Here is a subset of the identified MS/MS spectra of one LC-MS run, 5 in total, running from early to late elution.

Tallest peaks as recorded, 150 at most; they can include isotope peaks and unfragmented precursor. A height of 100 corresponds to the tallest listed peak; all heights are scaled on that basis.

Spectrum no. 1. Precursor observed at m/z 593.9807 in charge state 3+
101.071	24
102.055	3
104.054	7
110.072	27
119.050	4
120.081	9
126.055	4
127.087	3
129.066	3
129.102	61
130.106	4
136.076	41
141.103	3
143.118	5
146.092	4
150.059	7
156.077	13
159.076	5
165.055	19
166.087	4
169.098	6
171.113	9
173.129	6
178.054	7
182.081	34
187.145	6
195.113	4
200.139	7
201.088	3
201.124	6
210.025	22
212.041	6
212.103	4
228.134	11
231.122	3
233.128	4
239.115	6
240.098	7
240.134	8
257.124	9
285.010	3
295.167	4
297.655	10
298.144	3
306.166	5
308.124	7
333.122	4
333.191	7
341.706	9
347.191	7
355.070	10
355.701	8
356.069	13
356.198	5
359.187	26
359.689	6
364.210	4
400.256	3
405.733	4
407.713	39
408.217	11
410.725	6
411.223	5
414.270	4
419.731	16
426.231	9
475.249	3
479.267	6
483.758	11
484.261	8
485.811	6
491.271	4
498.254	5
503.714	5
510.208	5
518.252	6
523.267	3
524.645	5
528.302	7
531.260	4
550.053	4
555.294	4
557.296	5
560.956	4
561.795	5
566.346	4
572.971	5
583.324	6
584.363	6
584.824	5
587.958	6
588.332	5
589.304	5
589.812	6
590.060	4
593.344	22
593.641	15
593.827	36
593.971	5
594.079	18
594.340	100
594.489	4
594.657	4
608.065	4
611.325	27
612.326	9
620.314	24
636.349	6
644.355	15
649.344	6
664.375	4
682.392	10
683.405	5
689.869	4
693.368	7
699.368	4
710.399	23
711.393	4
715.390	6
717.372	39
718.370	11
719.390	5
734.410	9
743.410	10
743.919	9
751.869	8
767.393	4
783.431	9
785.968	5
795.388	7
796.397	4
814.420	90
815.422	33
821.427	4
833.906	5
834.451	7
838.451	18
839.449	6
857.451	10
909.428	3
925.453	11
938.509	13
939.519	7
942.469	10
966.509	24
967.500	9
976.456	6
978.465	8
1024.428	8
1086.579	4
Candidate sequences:
- ATRGPQVQQPPPSNRF, fairly high
Share of listed intensity explained: 36%
Peak labels: 101.071 = imm. Q, 120.081 = imm. F, 166.087 = y1, 233.128 = b5-H2O^2+, 297.655 = b6-NH3^2+, 306.166 = b6^2+, 347.191 = b7-NH3^2+, 355.701 = b7^2+, 359.187 = y6^2+, 359.689 = y6^2+ 13C, 407.713 = y7^2+, 408.217 = y7^2+ 13C, 410.725 = b8-H2O^2+, 411.223 = b8-H2O^2+ 13C, 419.731 = b8^2+, 475.249 = b9-NH3^2+, 483.758 = b9^2+, 484.261 = b9^2+ 13C, 523.267 = y4, 611.325 = b6, 612.326 = b6 13C, 620.314 = y5, 649.344 = PPPSNR internal, 693.368 = b7-NH3, 710.399 = b7, 717.372 = y6, 718.370 = y6 13C, 814.420 = y7, 815.422 = y7 13C, 821.427 = b8-NH3, 838.451 = b8, 839.449 = b8 13C, 925.453 = y8-NH3, 938.509 = a9, 939.519 = a9 13C, 942.469 = y8, 966.509 = b9

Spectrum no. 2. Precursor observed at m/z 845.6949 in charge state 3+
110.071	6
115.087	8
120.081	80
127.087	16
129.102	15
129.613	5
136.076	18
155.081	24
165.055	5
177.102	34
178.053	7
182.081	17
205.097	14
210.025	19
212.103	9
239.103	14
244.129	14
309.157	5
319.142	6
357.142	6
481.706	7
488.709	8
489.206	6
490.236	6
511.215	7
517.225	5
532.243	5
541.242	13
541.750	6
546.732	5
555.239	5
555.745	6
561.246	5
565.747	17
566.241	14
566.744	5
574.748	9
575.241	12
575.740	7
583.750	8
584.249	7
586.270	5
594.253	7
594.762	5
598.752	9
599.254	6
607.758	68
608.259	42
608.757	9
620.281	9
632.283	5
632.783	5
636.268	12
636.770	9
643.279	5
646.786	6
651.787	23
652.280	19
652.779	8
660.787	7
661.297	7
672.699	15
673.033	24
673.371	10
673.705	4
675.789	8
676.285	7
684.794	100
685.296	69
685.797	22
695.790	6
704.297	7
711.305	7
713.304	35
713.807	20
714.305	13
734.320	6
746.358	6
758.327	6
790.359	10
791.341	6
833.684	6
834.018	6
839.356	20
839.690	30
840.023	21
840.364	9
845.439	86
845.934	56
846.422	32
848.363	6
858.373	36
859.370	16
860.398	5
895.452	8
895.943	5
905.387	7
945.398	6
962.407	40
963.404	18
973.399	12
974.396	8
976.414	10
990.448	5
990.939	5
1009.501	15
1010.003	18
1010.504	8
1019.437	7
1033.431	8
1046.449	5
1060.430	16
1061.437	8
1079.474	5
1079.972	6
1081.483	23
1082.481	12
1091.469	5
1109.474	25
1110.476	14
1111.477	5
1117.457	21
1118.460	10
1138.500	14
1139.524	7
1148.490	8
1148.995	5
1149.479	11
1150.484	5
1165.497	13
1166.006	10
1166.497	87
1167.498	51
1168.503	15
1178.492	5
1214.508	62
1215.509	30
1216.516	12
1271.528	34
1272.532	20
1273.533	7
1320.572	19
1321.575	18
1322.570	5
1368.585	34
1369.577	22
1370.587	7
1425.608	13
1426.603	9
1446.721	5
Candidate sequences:
- GFGDSRGGGGNFGPGPGSN(deam)FRGGSDGY picked at isotope +1, fairly high
Share of listed intensity explained: 75%
Peak labels: 120.081 = imm. F, 127.087 = GP-CO internal, 136.076 = imm. Y, 155.081 = GP internal, 177.102 = a2, 182.081 = y1, 205.097 = b2, 212.103 = GPG internal, 239.103 = y2, 309.157 = GPGP internal, 319.142 = GNF internal, 357.142 = PGSN(deam) internal, 481.706 = b11^2+, 511.215 = PGPGSN(deam) internal, 546.732 = b12-NH3^2+, 555.239 = b12^2+, 555.745 = b12^2+ 13C, 574.748 = b13-H2O^2+, 575.241 = b13-NH3^2+, 575.740 = b13-NH3^2+ 13C, 583.750 = b13^2+, 584.249 = b13^2+ 13C, 598.752 = y12-H2O^2+, 599.254 = y12-H2O^2+ 13C, 607.758 = y12^2+, 608.259 = y12^2+ 13C, 608.757 = y12^2+ 13C2, 620.281 = b6, 632.283 = b14^2+, 632.783 = b14^2+ 13C, 636.268 = y13^2+, 636.770 = y13^2+ 13C, 651.787 = b15-H2O^2+, 652.280 = b15-NH3^2+, 652.779 = b15-NH3^2+ 13C, 660.787 = b15^2+, 675.789 = y14-H2O^2+, 676.285 = y14-H2O^2+ 13C, 684.794 = y14^2+, 685.296 = y14^2+ 13C, 685.797 = y14^2+ 13C2, 704.297 = y15-H2O^2+, 711.305 = y7, 713.304 = y15^2+, 713.807 = y15^2+ 13C, 714.305 = y15^2+ 13C2, 734.320 = b8, 758.327 = y24^3+, 791.341 = b9, 839.356 = prec-H2O^3+, 839.690 = prec-H2O^3+ 13C, 840.023 = prec-H2O^3+ 13C2, 840.364 = prec-H2O^3+ 13C3, 848.363 = b10, 858.373 = y8, 859.370 = y8 13C, 962.407 = b11, 963.404 = b11 13C, 973.399 = y9, 974.396 = y9 13C, 990.448 = b21^2+, 1060.430 = y10, 1061.437 = y10 13C, 1079.474 = y23^2+, 1079.972 = y23^2+ 13C, 1081.483 = a12, 1082.481 = a12 13C, 1091.469 = b12-H2O, 1109.474 = b12, 1110.476 = b12 13C, 1111.477 = b12 13C2, 1117.457 = y11, 1118.460 = y11 13C, 1138.500 = a13, 1148.490 = b25^2+, 1148.995 = b25^2+ 13C, 1149.479 = b13-NH3, 1150.484 = b13-NH3 13C, 1165.497 = y25^2+, 1166.006 = y25^2+ 13C, 1166.497 = b13, 1167.498 = b13 13C, 1168.503 = b13 13C2, 1214.508 = y12, 1215.509 = y12 13C, 1216.516 = y12 13C2, 1271.528 = y13, 1272.532 = y13 13C, 1273.533 = y13 13C2, 1320.572 = b15, 1321.575 = b15 13C, 1322.570 = b15 13C2, 1368.585 = y14, 1369.577 = y14 13C, 1370.587 = y14 13C2, 1425.608 = y15, 1426.603 = y15 13C

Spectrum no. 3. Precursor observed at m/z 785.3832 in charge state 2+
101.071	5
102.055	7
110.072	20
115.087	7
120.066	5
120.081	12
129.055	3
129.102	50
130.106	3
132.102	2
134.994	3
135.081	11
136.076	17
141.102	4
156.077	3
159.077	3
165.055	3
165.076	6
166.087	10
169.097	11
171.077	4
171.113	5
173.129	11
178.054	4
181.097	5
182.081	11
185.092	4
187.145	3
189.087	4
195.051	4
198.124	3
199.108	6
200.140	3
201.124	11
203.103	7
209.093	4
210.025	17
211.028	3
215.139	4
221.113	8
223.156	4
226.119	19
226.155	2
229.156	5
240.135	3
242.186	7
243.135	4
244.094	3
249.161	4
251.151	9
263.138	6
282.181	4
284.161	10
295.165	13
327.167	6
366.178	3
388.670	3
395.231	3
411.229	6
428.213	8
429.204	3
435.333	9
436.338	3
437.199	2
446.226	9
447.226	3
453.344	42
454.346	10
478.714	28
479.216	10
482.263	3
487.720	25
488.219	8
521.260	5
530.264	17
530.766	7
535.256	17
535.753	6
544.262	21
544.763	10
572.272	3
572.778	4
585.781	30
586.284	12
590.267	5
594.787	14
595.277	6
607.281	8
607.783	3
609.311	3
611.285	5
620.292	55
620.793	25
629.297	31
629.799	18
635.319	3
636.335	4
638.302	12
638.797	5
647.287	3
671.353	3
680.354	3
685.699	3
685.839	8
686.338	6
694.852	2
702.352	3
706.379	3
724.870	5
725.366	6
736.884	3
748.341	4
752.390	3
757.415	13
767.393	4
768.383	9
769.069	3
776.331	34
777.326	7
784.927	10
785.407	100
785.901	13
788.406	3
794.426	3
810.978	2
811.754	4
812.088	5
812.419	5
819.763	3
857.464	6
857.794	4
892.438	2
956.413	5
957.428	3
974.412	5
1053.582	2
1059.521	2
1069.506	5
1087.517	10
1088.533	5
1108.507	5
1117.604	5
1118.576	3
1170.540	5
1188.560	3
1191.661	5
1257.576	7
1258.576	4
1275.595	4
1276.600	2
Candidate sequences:
- HLDSHGEPTITSLY, high
Share of listed intensity explained: 34%
Peak labels: 102.055 = imm. E, 110.072 = imm. H, 136.076 = imm. Y, 182.081 = y1, 223.156 = a2, 251.151 = b2, 295.165 = y2, 366.178 = b3, 388.670 = b7^2+, 437.199 = b8^2+, 478.714 = b9-H2O^2+, 479.216 = b9-H2O^2+ 13C, 487.720 = b9^2+, 488.219 = b9^2+ 13C, 535.256 = b10-H2O^2+, 535.753 = b10-H2O^2+ 13C, 544.262 = b10^2+, 544.763 = b10^2+ 13C, 585.781 = b11-H2O^2+, 586.284 = b11-H2O^2+ 13C, 590.267 = b5, 594.787 = b11^2+, 629.297 = b12-H2O^2+, 629.799 = b12-H2O^2+ 13C, 638.302 = b12^2+, 647.287 = b6, 685.839 = b13-H2O^2+, 686.338 = b13-H2O^2+ 13C, 748.341 = a7, 776.331 = b7, 794.426 = y7, 1059.521 = a10, 1069.506 = b10-H2O, 1087.517 = b10, 1188.560 = b11, 1257.576 = b12-H2O, 1258.576 = b12-H2O 13C, 1275.595 = b12, 1276.600 = b12 13C

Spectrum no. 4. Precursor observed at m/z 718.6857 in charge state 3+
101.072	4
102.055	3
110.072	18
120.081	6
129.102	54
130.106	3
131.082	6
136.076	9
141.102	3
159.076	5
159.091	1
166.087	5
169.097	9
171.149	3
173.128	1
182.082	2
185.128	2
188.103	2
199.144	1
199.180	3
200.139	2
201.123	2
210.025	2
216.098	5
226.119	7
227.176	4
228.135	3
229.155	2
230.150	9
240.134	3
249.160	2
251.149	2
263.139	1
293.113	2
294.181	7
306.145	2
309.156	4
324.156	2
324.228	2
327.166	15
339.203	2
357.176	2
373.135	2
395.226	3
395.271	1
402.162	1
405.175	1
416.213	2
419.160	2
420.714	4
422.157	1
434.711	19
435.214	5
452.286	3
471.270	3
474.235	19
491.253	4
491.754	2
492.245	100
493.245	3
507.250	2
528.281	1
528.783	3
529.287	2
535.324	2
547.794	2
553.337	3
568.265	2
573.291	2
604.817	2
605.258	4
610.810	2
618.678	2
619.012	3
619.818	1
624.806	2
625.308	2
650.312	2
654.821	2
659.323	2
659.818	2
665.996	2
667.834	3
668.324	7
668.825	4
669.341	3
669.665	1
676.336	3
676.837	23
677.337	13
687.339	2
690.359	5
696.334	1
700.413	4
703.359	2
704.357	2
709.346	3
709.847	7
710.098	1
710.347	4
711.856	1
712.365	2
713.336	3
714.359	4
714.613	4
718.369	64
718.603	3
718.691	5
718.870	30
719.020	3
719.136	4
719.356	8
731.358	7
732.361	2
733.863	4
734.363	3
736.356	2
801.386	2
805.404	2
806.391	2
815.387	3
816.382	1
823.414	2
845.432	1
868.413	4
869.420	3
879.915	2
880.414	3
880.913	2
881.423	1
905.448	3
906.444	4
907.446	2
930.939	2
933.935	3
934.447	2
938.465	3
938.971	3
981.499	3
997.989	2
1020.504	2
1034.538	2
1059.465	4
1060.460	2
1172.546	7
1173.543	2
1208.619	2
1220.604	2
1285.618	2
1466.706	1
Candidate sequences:
- SAKEDSIHILNEEYETKF picked at isotope +1, high
Share of listed intensity explained: 24%
Peak labels: 102.055 = imm. E, 110.072 = imm. H, 120.081 = imm. F, 131.082 = a2, 136.076 = imm. Y, 159.076 = b2, 166.087 = y1, 294.181 = y2, 357.176 = b7-H2O^2+, 373.135 = NEE internal, 395.226 = y3, 416.213 = b4, 422.157 = EEY internal, 434.711 = b8^2+, 435.214 = b8^2+ 13C, 491.253 = b9^2+, 491.754 = b9^2+ 13C, 507.250 = y4-NH3, 547.794 = b10^2+, 604.817 = b11^2+, 669.341 = b12^2+, 687.339 = y5, 703.359 = a7, 704.357 = a7 13C, 711.856 = y11^2+, 712.365 = y11^2+ 13C, 713.336 = b7-H2O, 731.358 = b7, 732.361 = b7 13C, 733.863 = b13^2+, 734.363 = b13^2+ 13C, 806.391 = b14-H2O^2+, 815.387 = b14^2+, 868.413 = b8, 869.420 = b8 13C, 879.915 = b15^2+, 880.414 = b15^2+ 13C, 880.913 = b15^2+ 13C2, 933.935 = y15^2+, 981.499 = b9, 997.989 = y16^2+, 1059.465 = y8, 1060.460 = y8 13C, 1172.546 = y9, 1173.543 = y9 13C, 1208.619 = b11, 1285.618 = y10, 1466.706 = b13

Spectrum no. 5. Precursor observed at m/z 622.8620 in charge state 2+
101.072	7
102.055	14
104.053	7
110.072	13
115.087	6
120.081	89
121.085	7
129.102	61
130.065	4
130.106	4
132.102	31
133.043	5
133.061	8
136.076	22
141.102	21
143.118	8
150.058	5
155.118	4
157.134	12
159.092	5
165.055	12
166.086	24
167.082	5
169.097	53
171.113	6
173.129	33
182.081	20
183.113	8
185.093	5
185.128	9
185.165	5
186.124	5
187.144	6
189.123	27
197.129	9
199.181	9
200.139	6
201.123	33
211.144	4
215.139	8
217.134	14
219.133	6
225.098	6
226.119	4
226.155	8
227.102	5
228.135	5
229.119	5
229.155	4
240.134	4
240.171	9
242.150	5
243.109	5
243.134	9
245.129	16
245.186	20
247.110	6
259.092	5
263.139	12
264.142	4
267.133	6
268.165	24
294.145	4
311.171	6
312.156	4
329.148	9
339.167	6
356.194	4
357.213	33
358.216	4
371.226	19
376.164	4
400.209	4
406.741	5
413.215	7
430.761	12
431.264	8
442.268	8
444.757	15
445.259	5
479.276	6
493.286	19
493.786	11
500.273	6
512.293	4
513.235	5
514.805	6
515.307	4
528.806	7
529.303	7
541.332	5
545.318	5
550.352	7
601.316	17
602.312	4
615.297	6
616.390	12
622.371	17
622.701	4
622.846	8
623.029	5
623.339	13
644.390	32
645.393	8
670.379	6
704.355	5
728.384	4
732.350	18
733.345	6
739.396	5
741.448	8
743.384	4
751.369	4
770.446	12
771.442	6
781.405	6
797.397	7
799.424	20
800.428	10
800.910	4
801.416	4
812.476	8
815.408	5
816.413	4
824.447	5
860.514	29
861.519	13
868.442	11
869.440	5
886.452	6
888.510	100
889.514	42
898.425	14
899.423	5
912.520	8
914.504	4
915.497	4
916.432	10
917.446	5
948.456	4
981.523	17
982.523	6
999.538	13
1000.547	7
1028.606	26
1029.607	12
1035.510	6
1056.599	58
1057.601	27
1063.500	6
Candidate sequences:
- ALKEVEEISLL picked at isotope +1, fairly high
Share of listed intensity explained: 11%
Peak labels: 102.055 = imm. E, 132.102 = y1, 157.134 = a2, 185.128 = b2, 245.186 = y2, 400.209 = b7^2+, 442.268 = b4, 500.273 = b9^2+, 541.332 = b5, 670.379 = b6, 781.405 = b7-H2O, 799.424 = b7, 800.428 = b7 13C, 912.520 = b8, 981.523 = b9-H2O, 982.523 = b9-H2O 13C, 999.538 = b9, 1000.547 = b9 13C

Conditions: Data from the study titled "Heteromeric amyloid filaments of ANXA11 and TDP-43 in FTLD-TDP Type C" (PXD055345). The sample was taken from Homo sapiens. Recorded for this sample: material: prefrontal cortex, sarkosyl-insoluble filament extract; clinical group: FTLD-TDP type C; extract: sarkosyl-insoluble, chymotrypsin digest; fraction: 3. The protease used was chymotrypsin. Note that the data were acquired on Q Exactive Plus with HCD fragmentation.